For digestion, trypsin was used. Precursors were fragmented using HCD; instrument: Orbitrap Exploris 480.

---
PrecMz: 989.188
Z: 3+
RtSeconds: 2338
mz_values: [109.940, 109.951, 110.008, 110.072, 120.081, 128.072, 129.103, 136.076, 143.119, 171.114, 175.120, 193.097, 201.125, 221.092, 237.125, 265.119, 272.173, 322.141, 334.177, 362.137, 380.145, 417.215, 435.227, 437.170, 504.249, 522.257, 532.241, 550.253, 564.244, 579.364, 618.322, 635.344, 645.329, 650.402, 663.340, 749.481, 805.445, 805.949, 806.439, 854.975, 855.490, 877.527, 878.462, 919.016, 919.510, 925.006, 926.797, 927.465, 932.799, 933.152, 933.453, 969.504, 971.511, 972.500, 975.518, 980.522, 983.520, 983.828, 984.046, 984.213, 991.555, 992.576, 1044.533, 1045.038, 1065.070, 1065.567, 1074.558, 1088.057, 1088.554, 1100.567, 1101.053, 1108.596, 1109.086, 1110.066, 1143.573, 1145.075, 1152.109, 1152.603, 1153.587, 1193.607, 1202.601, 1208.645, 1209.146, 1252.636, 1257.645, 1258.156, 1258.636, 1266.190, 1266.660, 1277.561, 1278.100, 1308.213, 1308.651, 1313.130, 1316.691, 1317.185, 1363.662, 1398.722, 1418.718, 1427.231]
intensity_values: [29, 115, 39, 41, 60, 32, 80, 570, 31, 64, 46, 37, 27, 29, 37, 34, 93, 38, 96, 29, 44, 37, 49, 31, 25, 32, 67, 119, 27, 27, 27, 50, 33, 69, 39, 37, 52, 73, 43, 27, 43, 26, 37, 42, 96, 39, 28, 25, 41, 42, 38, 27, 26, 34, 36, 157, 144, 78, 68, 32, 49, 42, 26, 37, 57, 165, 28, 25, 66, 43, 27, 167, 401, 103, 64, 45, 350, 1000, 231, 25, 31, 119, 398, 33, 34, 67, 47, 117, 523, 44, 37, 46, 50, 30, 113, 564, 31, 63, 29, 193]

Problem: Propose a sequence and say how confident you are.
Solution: {"LGYTDLSSYEQVRESFVNQVAYLRK": "strong"}

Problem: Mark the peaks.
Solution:
m/z 579.364: y4
m/z 650.402: y5
m/z 749.481: y6
m/z 877.527: y7
m/z 991.555: y8
m/z 805.445: y13++
m/z 854.975: y14++
m/z 919.016: y15++
m/z 983.520: y16++
m/z 1065.070: y17++
m/z 1108.596: y18++
m/z 1152.109: y19++
m/z 1208.645: y20++
m/z 1316.691: y22++
m/z 171.114: b2
m/z 334.177: b3
m/z 435.227: b4
m/z 550.253: b5
m/z 663.340: b6
m/z 129.103: y1-H2O
m/z 1143.573: y19-NH3++
m/z 1257.645: y21-NH3++
m/z 417.215: b4-H2O
m/z 532.241: b5-H2O
m/z 645.329: b6-H2O
m/z 143.119: a2
m/z 522.257: a5
m/z 635.344: a6
m/z 322.141: internal-GYT
m/z 362.137: internal-YTD-H2O
m/z 380.145: internal-YTD
m/z 437.170: internal-GYTD
m/z 120.081: immonium F
m/z 136.076: immonium Y
m/z 805.949: y13++ 13C
m/z 1258.156: y21-NH3++ 13C

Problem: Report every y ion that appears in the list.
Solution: y4, y5, y6, y7, y8, y13, y14, y15, y16, y17, y18, y19, y20 and y22.

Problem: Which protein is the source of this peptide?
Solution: Glutamate synthase domain-containing protein (DVU_0671, Q72EA7, Nitratidesulfovibrio vulgaris), residues 278 to 302.

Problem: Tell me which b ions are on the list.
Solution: b2, b3, b4, b5 and b6.

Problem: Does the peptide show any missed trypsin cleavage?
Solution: Total missed: 2 (after R13 and R24).